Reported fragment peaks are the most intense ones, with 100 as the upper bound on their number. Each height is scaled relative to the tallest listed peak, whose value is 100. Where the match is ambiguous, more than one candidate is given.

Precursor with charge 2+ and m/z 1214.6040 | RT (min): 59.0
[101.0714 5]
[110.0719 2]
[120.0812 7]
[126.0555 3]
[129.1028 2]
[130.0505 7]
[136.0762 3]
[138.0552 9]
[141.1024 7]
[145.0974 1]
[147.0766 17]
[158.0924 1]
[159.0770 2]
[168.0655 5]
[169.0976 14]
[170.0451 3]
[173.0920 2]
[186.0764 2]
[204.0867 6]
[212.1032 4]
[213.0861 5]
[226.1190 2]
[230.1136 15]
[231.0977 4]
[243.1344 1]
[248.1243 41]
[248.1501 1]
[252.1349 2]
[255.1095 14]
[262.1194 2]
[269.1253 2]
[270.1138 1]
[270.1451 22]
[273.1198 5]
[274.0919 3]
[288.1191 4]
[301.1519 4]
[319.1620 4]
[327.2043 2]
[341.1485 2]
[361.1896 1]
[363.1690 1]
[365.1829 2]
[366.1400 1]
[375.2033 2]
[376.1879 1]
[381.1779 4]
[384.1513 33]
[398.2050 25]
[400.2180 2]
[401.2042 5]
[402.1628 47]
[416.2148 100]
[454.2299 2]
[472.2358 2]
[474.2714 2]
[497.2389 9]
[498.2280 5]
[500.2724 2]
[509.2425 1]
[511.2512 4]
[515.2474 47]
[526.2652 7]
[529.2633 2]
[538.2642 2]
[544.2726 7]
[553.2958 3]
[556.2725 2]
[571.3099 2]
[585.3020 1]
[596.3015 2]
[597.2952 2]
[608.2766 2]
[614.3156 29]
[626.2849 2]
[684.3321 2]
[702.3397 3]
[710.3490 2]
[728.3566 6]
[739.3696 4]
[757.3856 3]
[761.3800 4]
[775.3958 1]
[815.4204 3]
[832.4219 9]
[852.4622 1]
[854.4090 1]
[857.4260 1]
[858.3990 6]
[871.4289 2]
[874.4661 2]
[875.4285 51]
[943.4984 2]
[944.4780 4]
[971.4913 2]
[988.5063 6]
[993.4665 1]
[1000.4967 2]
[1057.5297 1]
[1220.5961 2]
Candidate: (+43.01)-AGTELVNFLSYFVELGTQPATQ
Chance of being right: 90%
Modifications: carbamylation on the N-terminus | Mass error: -1.0 ppm | Explained intensity: 82% | Species: Homo sapiens | Residues the ladder does not order: A1-T3, S10-V13, G16-T17
Fragment ions:
ion	m/z
Imm-Q	101.0714
Imm-F	120.0812
y1-NH3	130.0505
Imm-Y	136.0762
int PA-CO	141.1024
int AT-CO	145.0974
y1	147.0766
int GT	159.0770
int PA	169.0976
int AT	173.0920
int QP	226.1190
y2-H2O	230.1136
y2-NH3	231.0977
int EL	243.1344
y2	248.1243
int PAT-H2O	252.1349
b3-H2O	255.1095
int NF	262.1194
int PAT	270.1451
b3	273.1198
int GTE	288.1191
y3-H2O	301.1519
y3	319.1620
int LVN	327.2043
int VNF	361.1896
int NFL	375.2033
int FVE	376.1879
b4-H2O	384.1513
y4-H2O	398.2050
int LGTQ	400.2180
int GTEL	401.2042
b4	402.1628
y4	416.2148
int LVNF	474.2714
b5-H2O	497.2389
b5	515.2474
y5-H2O	526.2652
y5	544.2726
b6-H2O	596.3015
b6	614.3156
y7-H2O	684.3321
y7	702.3397
b7-H2O	710.3490
b7	728.3566
y8	815.4204
b8-NH3	858.3990
b8	875.4285
y9	944.4780
b9-NH3	971.4913
b9	988.5063
b10-H2O	1057.5297
b11-H2O	1220.5961

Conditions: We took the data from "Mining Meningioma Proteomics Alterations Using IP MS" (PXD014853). The sample was sourced from Homo sapiens. Tumor tissue lysate precleared on Protein G beads, immunoprecipitated with antibody-conjugated beads against ANXA2, complex separated by SDS-PAGE, trypsin digested; LC-MS/MS on Q Exactive Orbitrap, analyzed in Proteome Discoverer. enzyme=trypsin. The fragmentation method was HCD, and the measurements were made on Q Exactive.